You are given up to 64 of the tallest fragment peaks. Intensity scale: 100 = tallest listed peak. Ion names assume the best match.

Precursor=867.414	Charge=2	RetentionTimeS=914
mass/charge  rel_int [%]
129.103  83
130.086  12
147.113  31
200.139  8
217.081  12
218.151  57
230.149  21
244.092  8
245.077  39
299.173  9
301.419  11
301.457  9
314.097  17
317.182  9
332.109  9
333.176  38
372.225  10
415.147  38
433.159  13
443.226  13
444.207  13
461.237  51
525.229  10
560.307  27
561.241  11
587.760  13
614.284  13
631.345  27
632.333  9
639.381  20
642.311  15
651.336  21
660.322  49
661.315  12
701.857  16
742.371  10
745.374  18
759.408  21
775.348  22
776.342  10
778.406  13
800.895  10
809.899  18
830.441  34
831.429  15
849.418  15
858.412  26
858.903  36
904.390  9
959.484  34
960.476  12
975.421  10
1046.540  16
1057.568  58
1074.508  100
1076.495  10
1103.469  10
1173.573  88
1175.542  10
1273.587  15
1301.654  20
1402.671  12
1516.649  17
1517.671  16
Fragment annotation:
147.113  y1 +K
218.151  y2 +A
333.176  y3 +D
461.237  y4 +Q
560.307  y5 +V
631.345  y6 +A
759.408  y7 +Q
830.441  y8 +A
959.484  y9 +E
1074.508  y10 +D
1173.573  y11 +V
1301.654  y12 +K
651.336  y12^2
701.857  y13^2 +T
745.374  y14^2 +S
809.899  y15^2 +E
245.077  b2 +DE
332.109  b3 +S
433.159  b4 +T
561.241  b5 +K
660.322  b6 +V
775.348  b7 +D
904.390  b8 +E
975.421  b9 +A
1103.469  b10 +Q
587.760  b11^2 +A
1273.587  b12 +V
1516.649  b14 +QD
129.103  y1-18
130.086  y1-17
200.139  y2-18
443.226  y4-18
444.207  y4-17
742.371  y7-17
800.895  y15-18^2
314.097  b3-18
415.147  b4-18
642.311  b6-18
217.081  a2
858.412  parent-18^2
858.903  parent-17^2
230.149  internal TK
244.092  internal QD
299.173  internal QAV
317.182  internal STK
Proposed sequence: DESTKVDEAQAVQDAK
Certainty: 99%
Elemental formula: C70H116N20O31 | Monoisotopic mass: 1732.8115 Da | Backbone bonds with an ion: 15 of 15 | Protein: Annexin A4 isoform X1 (anxa4, A0AC58GJ28) | Residues: 163-178 | Taxon: Danio rerio | Precursor neutral mass: 1732.813 Da

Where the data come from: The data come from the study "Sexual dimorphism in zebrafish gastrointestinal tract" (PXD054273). The analysed material came from Danio rerio. Sample conditions: material: gastrointestinal tract. Protease: trypsin. Instrument and fragmentation method: Q Exactive HF, HCD.